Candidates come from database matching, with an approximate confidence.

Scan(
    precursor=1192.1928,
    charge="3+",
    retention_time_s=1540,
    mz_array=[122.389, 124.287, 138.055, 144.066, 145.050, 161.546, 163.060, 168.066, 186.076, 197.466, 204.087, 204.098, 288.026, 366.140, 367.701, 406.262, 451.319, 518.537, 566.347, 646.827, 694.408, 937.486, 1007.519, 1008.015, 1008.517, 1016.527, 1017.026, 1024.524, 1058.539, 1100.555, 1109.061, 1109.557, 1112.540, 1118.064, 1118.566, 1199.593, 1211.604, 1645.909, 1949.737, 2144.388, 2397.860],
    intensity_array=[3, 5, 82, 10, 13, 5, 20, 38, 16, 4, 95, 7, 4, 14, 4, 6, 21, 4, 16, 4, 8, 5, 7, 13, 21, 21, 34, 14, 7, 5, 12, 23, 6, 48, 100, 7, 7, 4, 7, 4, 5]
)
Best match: [+304.2071]-TSN[+1540.5285]SSQVSNEQDK[+304.2071] picked at isotope +2 - 0.90
Elemental formula: C128[13C]14H236N22[15N]4O78 | Matched intensity: 75% | Precursor neutral mass: 3573.557 Da (M+2 peak)
Peak annotations: HexNAc fragment (138.055), HexNAc fragment (144.066), HexNAc-2H2O (168.066), HexNAc-H2O (186.076), HexNAc (204.087), HexHexNAc (366.140), b1 (406.262), y1 (451.319), y2 (566.347), y3 (694.408), y5 (937.486), b7 (1008.517), Y0^2 (1016.527), Y0^2+i (1017.026), y6 (1024.524), Y1^2 (1118.064), Y1^2+i (1118.566)

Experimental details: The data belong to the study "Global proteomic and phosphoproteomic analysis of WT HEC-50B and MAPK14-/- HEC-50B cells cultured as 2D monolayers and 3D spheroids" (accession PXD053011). Organism of origin: Homo sapiens. Sample details: strain: HEC-50B; material: cells; time: 12 days culture; extract: phosphopeptides (Fe-NTA enrichment); mixed conditions: wild type and MAPK14 knockout, 2D monolayer and 3D spheroid; fraction: 4. Protease used: trypsin. Note that the data were acquired on Orbitrap Exploris 480 with HCD fragmentation.